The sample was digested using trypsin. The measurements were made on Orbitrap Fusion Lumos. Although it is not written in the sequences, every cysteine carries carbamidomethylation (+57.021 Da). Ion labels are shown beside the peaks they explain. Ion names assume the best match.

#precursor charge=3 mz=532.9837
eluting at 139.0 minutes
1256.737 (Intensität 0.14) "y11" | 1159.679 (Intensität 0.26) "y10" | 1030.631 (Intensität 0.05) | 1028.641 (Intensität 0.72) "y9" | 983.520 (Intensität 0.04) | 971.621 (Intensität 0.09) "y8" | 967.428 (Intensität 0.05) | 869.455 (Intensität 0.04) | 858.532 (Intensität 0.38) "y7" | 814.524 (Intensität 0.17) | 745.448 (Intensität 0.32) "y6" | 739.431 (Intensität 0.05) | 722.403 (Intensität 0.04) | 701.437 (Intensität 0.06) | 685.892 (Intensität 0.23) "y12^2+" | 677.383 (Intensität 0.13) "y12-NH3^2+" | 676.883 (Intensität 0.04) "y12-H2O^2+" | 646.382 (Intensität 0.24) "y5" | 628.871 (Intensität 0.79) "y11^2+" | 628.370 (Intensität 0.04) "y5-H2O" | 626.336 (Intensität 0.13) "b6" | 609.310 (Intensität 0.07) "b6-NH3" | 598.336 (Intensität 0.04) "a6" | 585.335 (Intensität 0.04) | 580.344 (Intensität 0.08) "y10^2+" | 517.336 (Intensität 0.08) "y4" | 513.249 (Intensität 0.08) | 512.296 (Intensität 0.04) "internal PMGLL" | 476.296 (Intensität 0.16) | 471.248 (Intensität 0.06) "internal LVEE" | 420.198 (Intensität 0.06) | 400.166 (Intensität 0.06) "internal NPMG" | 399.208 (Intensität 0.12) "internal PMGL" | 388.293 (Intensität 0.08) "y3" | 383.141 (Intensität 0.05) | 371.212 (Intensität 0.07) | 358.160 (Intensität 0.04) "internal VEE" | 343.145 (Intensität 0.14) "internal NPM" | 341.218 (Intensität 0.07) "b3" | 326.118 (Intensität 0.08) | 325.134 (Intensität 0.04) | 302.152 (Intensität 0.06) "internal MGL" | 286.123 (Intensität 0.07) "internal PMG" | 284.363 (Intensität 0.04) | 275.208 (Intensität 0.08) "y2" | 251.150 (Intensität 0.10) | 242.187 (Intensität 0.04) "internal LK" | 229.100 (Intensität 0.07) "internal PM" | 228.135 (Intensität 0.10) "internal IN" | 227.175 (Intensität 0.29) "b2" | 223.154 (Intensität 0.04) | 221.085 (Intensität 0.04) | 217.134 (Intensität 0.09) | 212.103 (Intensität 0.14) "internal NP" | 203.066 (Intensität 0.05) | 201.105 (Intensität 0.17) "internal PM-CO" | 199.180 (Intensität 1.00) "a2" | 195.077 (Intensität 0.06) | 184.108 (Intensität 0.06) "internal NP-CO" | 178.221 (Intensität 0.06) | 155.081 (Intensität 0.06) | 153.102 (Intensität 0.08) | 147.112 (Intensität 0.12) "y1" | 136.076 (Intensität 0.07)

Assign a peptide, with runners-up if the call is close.
IINPMGLLVEELKK, probability 99%